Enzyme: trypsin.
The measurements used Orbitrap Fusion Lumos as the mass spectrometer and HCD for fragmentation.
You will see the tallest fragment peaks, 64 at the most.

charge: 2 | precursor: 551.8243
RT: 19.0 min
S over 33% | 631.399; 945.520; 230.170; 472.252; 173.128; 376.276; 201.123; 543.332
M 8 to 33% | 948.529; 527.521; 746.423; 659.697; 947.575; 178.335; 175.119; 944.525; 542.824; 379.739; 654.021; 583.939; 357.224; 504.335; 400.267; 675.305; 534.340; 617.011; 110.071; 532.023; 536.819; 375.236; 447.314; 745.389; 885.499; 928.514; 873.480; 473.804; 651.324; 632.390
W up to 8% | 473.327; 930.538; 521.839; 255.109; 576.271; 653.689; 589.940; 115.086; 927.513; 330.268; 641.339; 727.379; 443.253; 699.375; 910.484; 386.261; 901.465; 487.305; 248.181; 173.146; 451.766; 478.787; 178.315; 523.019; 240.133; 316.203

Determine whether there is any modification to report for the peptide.
Yes (a TMT 6/10/11-plex tag on K8).

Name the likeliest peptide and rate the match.
SLRDPSAK(+229.16) (confidence 99%)

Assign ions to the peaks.
y4	631.399
tag ion	230.170
b4	472.252
a2	173.128
y1	376.276
b2	201.123
y5	746.423
p-H2O++	542.824
b3	357.224
y3	534.340
y2	447.314
y6-NH3	885.499
b7	727.379
y6-NH3++	443.253
a7	699.375
y6++	451.766
y4++	316.203

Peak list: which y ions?
y1, y2, y3, y4, y5 and y6.

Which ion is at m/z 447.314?
What appears at m/z 447.314 is y2, namely the last 2 residues (AK), charge 1+.